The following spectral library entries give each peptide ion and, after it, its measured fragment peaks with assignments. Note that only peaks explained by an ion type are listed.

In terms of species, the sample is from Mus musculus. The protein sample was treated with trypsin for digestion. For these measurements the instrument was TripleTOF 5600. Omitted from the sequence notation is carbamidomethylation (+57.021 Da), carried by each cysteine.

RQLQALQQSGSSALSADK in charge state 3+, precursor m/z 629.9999
355.714	32	b6²⁺
398.247	18	b3
419.753	26	b7²⁺
483.782	17	b8²⁺
516.754	26	y11-H2O²⁺
518.288	13	b9-H2O²⁺
526.315	26	b4
597.347	95	b5
604.331	31	y6
623.996	35	precursor-H2O³⁺
691.376	13	y7
710.426	78	b6
778.391	31	y8
835.408	87	y9
838.493	83	b7
922.450	100	y10
1033.496	18	y11-NH3
1050.500	82	y11
1160.544	22	y12-H2O
1178.549	35	y12
1537.827	13	b15-H2O
Confidence in the match: 99%